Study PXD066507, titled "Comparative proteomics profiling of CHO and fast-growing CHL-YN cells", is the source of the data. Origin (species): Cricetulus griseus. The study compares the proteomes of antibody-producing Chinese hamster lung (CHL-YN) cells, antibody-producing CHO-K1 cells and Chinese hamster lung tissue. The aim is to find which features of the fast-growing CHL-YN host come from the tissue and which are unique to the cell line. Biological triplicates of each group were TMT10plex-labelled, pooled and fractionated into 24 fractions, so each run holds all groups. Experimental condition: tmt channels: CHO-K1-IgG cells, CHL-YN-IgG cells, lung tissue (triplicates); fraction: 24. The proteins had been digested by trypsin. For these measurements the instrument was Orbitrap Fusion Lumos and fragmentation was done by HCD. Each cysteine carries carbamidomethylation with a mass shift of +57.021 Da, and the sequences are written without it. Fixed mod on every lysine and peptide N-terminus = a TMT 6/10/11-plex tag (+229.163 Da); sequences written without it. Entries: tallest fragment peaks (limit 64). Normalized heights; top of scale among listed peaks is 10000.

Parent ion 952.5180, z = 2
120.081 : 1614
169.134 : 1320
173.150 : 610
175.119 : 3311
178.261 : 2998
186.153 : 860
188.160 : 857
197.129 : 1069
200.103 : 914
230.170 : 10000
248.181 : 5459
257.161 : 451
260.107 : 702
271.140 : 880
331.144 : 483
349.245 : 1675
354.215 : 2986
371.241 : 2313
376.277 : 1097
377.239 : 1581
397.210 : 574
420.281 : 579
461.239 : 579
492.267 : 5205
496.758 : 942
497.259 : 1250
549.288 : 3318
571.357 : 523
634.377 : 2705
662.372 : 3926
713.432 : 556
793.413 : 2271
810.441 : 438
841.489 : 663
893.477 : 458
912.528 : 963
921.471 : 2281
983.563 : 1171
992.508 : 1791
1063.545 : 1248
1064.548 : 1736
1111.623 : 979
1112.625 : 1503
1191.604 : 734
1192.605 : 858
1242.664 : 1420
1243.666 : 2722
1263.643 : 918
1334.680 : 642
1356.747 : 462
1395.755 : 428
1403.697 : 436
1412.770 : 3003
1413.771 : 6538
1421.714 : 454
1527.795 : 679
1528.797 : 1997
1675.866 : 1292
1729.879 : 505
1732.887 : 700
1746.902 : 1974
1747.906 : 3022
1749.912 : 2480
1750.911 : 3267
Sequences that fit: {"FDGIMQAAQAASIPVR": "very strong"}
Formula: C81[13C]4H139N22[15N]O24S
Theoretical neutral mass: 1903.0189 Da
Precursor error: +1.4 ppm
Explained intensity: 58%
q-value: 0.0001
Measured neutral mass: 1903.021 Da
Order taken from the database: S12-I13, P14-V15
Peak annotations:
120.081 : 1614 [immonium F]
169.134 : 1320 [internal-PV-CO]
173.150 : 610 [n/a]
175.119 : 3311 [y1+]
178.261 : 2998 [n/a]
186.153 : 860 [n/a]
188.160 : 857 [n/a]
197.129 : 1069 [internal-PV]
200.103 : 914 [internal-QA]
230.170 : 10000 [tag ion]
248.181 : 5459 [n/a]
257.161 : 451 [y2-NH3+]
260.107 : 702 [internal-MQ]
271.140 : 880 [internal-QAA]
331.144 : 483 [internal-MQA]
349.245 : 1675 [a1+]
354.215 : 2986 [y3-NH3+]
371.241 : 2313 [y3+]
376.277 : 1097 [n/a]
377.239 : 1581 [b1+]
397.210 : 574 [n/a]
420.281 : 579 [n/a]
461.239 : 579 [n/a]
492.267 : 5205 [b2+]
496.758 : 942 [n/a]
497.259 : 1250 [n/a]
549.288 : 3318 [b3+]
571.357 : 523 [y5+]
634.377 : 2705 [a4+]
662.372 : 3926 [b4+]
713.432 : 556 [y7+]
793.413 : 2271 [b5+]
810.441 : 438 [n/a]
841.489 : 663 [y8+]
893.477 : 458 [a6+]
912.528 : 963 [y9+]
921.471 : 2281 [b6+]
983.563 : 1171 [y10+]
992.508 : 1791 [b7+]
1063.545 : 1248 [b8+]
1064.548 : 1736 [n/a]
1111.623 : 979 [y11+]
1112.625 : 1503 [n/a]
1191.604 : 734 [b9+]
1192.605 : 858 [b9+ M+1]
1242.664 : 1420 [y12+]
1243.666 : 2722 [n/a]
1263.643 : 918 [n/a]
1334.680 : 642 [n/a]
1356.747 : 462 [n/a]
1395.755 : 428 [y14-NH3+]
1403.697 : 436 [b12-NH3+]
1412.770 : 3003 [y14+]
1413.771 : 6538 [n/a]
1421.714 : 454 [n/a]
1527.795 : 679 [y15+]
1528.797 : 1997 [n/a]
1675.866 : 1292 [n/a]
1729.879 : 505 [n/a]
1732.887 : 700 [n/a]
1746.902 : 1974 [n/a]
1747.906 : 3022 [n/a]
1749.912 : 2480 [n/a]
1750.911 : 3267 [n/a]